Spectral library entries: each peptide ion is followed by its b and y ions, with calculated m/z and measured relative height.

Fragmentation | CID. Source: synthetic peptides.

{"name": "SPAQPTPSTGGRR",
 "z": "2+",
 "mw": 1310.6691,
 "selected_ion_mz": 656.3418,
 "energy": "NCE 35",
 "mass_to_charge": [185.092, 256.129, 365.701, 384.188, 416.225, 445.263, 464.752, 481.241, 528.781, 546.311, 564.299, 569.286, 582.288, 612.826, 633.343, 730.395, 766.373, 831.443, 867.421, 928.496, 1056.554, 1127.592, 1137.565],
 "y": [1, 16, 13, 33, 1, 4, 29, 1, 22, 6, 100, 2, 7, 21, 12, 21, 2, 5, 6, 59, 7, 2, 30],
 "ann": ["b2", "b3", "y7(2+)", "b4", "y8(2+)", "y4", "y9(2+)", "b5", "y10(2+)", "y5", "y11(2+)", "b12(2+)", "b6", "y12(2+)", "y6", "y7", "b8", "y8", "b9", "y9", "y10", "y11", "b12"]}

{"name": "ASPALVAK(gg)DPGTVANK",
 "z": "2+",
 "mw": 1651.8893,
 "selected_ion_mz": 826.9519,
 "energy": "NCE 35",
 "mass_to_charge": [261.156, 327.166, 332.193, 426.751, 431.261, 440.250, 522.278, 532.309, 539.319, 557.796, 589.330, 607.330, 610.356, 663.872, 686.383, 747.917, 753.899, 791.433, 801.410, 852.494, 967.521, 1043.548, 1064.573, 1114.585, 1121.595, 1213.654, 1222.643, 1321.711, 1326.738, 1392.748, 1506.791],
 "y": [3, 3, 6, 2, 6, 10, 3, 2, 17, 2, 3, 2, 17, 9, 100, 63, 2, 3, 32, 20, 53, 34, 1, 50, 2, 22, 6, 9, 4, 5, 2],
 "ann": ["y2", "b4", "y3", "b8(2+)", "y4", "b5", "y9(2+)", "y5", "b6", "y10(2+)", "y6", "y11(2+)", "b7", "y12(2+)", "y7", "y14(2+)", "b15(2+)", "y15(2+)", "y8", "b8", "b9", "y9", "b10", "y10", "b11", "y11", "b12", "b13", "y12", "b14", "b15"]}

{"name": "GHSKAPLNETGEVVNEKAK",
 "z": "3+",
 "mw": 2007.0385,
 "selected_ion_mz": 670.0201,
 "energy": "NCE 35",
 "mass_to_charge": [195.088, 218.150, 241.130, 282.120, 346.245, 394.237, 403.219, 410.215, 458.759, 475.287, 481.252, 487.269, 537.793, 546.775, 578.305, 589.330, 602.314, 611.297, 659.336, 660.831, 688.399, 691.389, 710.365, 715.878, 764.404, 767.386, 787.467, 799.923, 831.908, 863.970, 895.955, 907.486, 916.510, 931.474, 934.474, 1317.664],
 "y": [9, 5, 1, 4, 3, 2, 2, 11, 5, 3, 21, 3, 6, 4, 7, 61, 4, 4, 3, 16, 4, 15, 17, 3, 21, 3, 3, 15, 3, 29, 32, 100, 1, 83, 2, 2],
 "ann": ["b2", "y2", "b5(2+)", "b3", "y3", "y7(2+)", "b8(2+)", "b4", "y8(2+)", "y4", "b5", "y9(2+)", "y10(2+)", "b11(2+)", "b6", "y5", "y11(2+)", "b12(2+)", "y12(2+)", "b13(2+)", "y6", "b7", "b14(2+)", "y13(2+)", "y14(2+)", "b15(2+)", "y7", "y15(2+)", "b16(2+)", "y16(2+)", "b17(2+)", "y17(2+)", "y8", "b18(2+)", "b9", "y12"]}

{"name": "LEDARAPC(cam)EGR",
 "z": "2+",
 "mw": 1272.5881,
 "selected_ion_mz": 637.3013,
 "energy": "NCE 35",
 "mass_to_charge": [232.140, 423.206, 458.725, 516.238, 550.245, 580.759, 585.299, 618.266, 656.336, 689.304, 1031.469, 1042.462, 1099.484],
 "y": [8, 2, 100, 23, 1, 1, 4, 11, 2, 11, 1, 11, 1],
 "ann": ["y2", "y7(2+)", "y8(2+)", "y9(2+)", "b10(2+)", "y10(2+)", "b5", "y5", "b6", "y6", "y9", "b9", "b10"]}

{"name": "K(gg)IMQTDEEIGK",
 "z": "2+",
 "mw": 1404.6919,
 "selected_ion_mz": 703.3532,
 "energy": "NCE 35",
 "mass_to_charge": [204.134, 317.218, 356.229, 446.261, 487.270, 545.248, 575.304, 615.328, 630.300, 690.330, 716.376, 791.378, 831.403, 919.437, 960.445, 1050.477, 1089.488, 1163.561, 1202.572, 1259.594],
 "y": [3, 7, 21, 5, 23, 1, 13, 11, 2, 11, 4, 25, 9, 27, 5, 100, 11, 5, 18, 4],
 "ann": ["y2", "y3", "b2", "y4", "b3", "b8(2+)", "y5", "b4", "b10(2+)", "y6", "b5", "y7", "b6", "y8", "b7", "y9", "b8", "y10", "b9", "b10"]}

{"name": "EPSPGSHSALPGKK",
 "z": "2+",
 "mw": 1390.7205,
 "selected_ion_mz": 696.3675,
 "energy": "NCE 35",
 "mass_to_charge": [429.282, 539.804, 583.320, 623.315, 631.846],
 "y": [57, 29, 57, 29, 100],
 "ann": ["y4", "y11(2+)", "y12(2+)", "b13(2+)", "y13(2+)"]}

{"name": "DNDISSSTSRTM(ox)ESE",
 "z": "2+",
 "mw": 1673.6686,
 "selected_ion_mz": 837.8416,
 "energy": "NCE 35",
 "mass_to_charge": [345.104, 364.135, 458.188, 511.170, 522.219, 545.220, 582.760, 609.251, 612.218, 632.252, 656.278, 665.793, 719.284, 720.799, 723.307, 764.315, 768.319, 820.332, 855.351, 907.364, 956.399, 1043.431, 1063.465, 1130.463, 1164.513, 1217.495, 1311.548, 1330.579, 1440.591, 1445.606],
 "y": [27, 5, 19, 8, 3, 12, 1, 3, 17, 6, 5, 16, 9, 29, 18, 53, 24, 42, 33, 5, 38, 44, 35, 44, 21, 100, 25, 12, 10, 3],
 "ann": ["b3", "y3", "b4", "y4", "y9(2+)", "b5", "b11(2+)", "y11(2+)", "y5", "b6", "b12(2+)", "y12(2+)", "b7", "b13(2+)", "y13(2+)", "b14(2+)", "y6", "b8", "y7", "b9", "y8", "y9", "b10", "y10", "b11", "y11", "b12", "y12", "b13", "y13"]}

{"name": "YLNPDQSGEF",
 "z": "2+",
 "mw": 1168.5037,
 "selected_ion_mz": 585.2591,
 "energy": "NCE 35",
 "mass_to_charge": [166.086, 277.155, 295.129, 352.150, 391.198, 439.182, 567.241, 603.277, 682.268, 731.336, 779.321, 818.368, 875.389, 893.364, 1004.432, 1006.448],
 "y": [8, 17, 6, 5, 78, 54, 53, 12, 4, 60, 100, 13, 9, 3, 100, 28],
 "ann": ["y1", "b2", "y2", "y3", "b3", "y4", "y5", "b5", "y6", "b6", "y7", "b7", "b8", "y8", "b9", "y9"]}

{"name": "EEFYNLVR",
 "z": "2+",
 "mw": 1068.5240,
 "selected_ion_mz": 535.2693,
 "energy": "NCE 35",
 "mass_to_charge": [175.119, 259.092, 274.187, 332.692, 387.271, 406.161, 501.314, 569.224, 664.378, 683.267, 796.351, 811.446, 895.420],
 "y": [40, 10, 68, 1, 58, 60, 100, 1, 51, 1, 2, 32, 2],
 "ann": ["y1", "b2", "y2", "y5(2+)", "y3", "b3", "y4", "b4", "y5", "b5", "b6", "y6", "b7"]}

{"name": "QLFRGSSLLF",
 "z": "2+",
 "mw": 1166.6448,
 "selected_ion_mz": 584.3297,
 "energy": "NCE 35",
 "mass_to_charge": [166.086, 242.150, 279.170, 389.218, 445.248, 479.286, 501.790, 545.319, 566.318, 689.373, 776.405, 779.441, 889.489, 926.509, 1002.573],
 "y": [1, 3, 16, 1, 32, 9, 100, 2, 13, 2, 3, 2, 25, 7, 9],
 "ann": ["y1", "b2", "y2", "b3", "b8(2+)", "y4", "b9(2+)", "b4", "y5", "b6", "b7", "y7", "b8", "y8", "b9"]}

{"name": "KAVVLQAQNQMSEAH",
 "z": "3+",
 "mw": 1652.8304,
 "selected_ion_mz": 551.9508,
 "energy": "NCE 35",
 "mass_to_charge": [156.077, 200.139, 227.114, 256.184, 287.618, 299.208, 320.213, 351.647, 356.156, 398.276, 408.669, 419.761, 443.188, 472.698, 476.782, 508.217, 511.360, 540.812, 572.246, 574.229, 606.332, 628.788, 639.419, 649.848, 678.322, 702.288, 710.456, 714.369, 727.856, 749.888, 763.375, 816.331, 838.515, 944.389, 952.557, 1015.426],
 "y": [2, 5, 7, 1, 2, 9, 11, 6, 32, 35, 18, 19, 56, 17, 22, 33, 44, 100, 24, 74, 38, 45, 41, 8, 15, 21, 19, 6, 4, 9, 12, 40, 16, 7, 4, 5],
 "ann": ["y1", "b2", "y2", "b5(2+)", "y5(2+)", "b3", "b6(2+)", "y6(2+)", "y3", "b4", "y7(2+)", "b8(2+)", "y4", "y8(2+)", "b9(2+)", "y9(2+)", "b5", "b10(2+)", "y10(2+)", "y5", "b11(2+)", "y11(2+)", "b6", "b12(2+)", "y12(2+)", "y6", "b7", "b13(2+)", "y13(2+)", "b14(2+)", "y14(2+)", "y7", "b8", "y8", "b9", "y9"]}

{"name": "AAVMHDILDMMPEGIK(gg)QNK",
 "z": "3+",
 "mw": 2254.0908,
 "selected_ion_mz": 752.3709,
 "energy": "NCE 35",
 "mass_to_charge": [242.150, 261.156, 316.180, 369.684, 373.190, 389.214, 401.233, 426.226, 483.739, 510.249, 514.280, 549.260, 579.800, 614.780, 625.276, 631.352, 645.321, 663.306, 702.834, 738.360, 744.436, 756.338, 759.376, 801.458, 812.880, 815.918, 851.444, 873.432, 930.500, 933.949, 941.961, 966.471, 997.978, 1007.481, 1027.553, 1055.000, 1057.016, 1092.534, 1097.512, 1158.594, 1228.552],
 "y": [2, 3, 1, 3, 3, 4, 2, 1, 9, 3, 100, 12, 10, 8, 3, 15, 8, 3, 9, 6, 12, 1, 1, 17, 4, 3, 5, 4, 8, 8, 7, 19, 4, 21, 68, 3, 4, 1, 27, 2, 31],
 "ann": ["b3", "y2", "y4(2+)", "b7(2+)", "b4", "y3", "y6(2+)", "b8(2+)", "b9(2+)", "b5", "y8(2+)", "b10(2+)", "y9(2+)", "b11(2+)", "b6", "y4", "y10(2+)", "b12(2+)", "y11(2+)", "b7", "y5", "b14(2+)", "y12(2+)", "y6", "b15(2+)", "y13(2+)", "b8", "y14(2+)", "y7", "b16(2+)", "y15(2+)", "b9", "b17(2+)", "y16(2+)", "y8", "b18(2+)", "y17(2+)", "y18(2+)", "b10", "y9", "b11"]}

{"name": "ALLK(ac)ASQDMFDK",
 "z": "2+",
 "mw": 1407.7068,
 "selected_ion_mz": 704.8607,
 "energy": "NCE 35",
 "mass_to_charge": [262.140, 298.213, 409.208, 468.318, 539.355, 540.249, 556.258, 612.800, 626.387, 655.276, 669.342, 754.446, 783.334, 869.473, 870.366, 941.403, 1000.513, 1111.509, 1147.582, 1224.593, 1262.609],
 "y": [7, 7, 17, 24, 25, 13, 19, 80, 6, 20, 4, 8, 11, 8, 72, 100, 14, 33, 14, 9, 10],
 "ann": ["y2", "b3", "y3", "b4", "b5", "y4", "y9(2+)", "y10(2+)", "b6", "y5", "y11(2+)", "b7", "y6", "b8", "y7", "y8", "b9", "y9", "b10", "y10", "b11"]}